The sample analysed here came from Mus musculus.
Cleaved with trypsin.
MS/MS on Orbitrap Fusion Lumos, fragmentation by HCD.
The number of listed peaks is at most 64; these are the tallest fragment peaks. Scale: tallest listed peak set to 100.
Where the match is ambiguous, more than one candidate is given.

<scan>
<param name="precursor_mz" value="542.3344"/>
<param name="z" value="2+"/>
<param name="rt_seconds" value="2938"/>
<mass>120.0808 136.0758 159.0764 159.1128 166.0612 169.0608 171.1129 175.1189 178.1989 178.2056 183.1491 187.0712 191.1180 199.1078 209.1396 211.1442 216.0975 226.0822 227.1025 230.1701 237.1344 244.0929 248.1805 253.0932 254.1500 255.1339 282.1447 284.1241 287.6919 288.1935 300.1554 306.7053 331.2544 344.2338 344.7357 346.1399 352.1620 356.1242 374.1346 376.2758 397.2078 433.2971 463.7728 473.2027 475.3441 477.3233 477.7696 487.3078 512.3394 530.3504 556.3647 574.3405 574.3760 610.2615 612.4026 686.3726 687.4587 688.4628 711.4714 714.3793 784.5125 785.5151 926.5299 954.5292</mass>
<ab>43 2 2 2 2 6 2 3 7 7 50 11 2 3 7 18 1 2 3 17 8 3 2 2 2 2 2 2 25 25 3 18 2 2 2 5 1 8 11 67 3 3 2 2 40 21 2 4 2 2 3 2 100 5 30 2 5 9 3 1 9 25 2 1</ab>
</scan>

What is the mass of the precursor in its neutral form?
From (m/z − 1.00728) × 2 we get 1082.654 Da.

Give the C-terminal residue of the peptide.
K (lysine).

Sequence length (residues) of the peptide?
It has 8 residues.

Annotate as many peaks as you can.
376.28 -> y1+ +K[TMT6plex] | 477.32 -> y2+ +T | 574.38 -> y3+ +P | 687.46 -> y4+ +L | 344.23 -> y4++ | 784.51 -> y5+ +P | 187.07 -> b2+ +EG | 300.16 -> b3+ +I | 397.21 -> b4+ +P | 556.36 -> y3-H2O+ | 169.06 -> b2-H2O+ | 282.14 -> b3-H2O+ | 159.08 -> a2+ | 230.17 -> whole tag

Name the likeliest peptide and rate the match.
EGIPLPTK[TMT6plex]
Certainty: confident, 99%

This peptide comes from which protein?
Large ribosomal subunit protein uL11m (Mrpl11, Q9CQF0), residues 62 to 69.

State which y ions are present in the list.
y1, y2, y3, y4 and y5.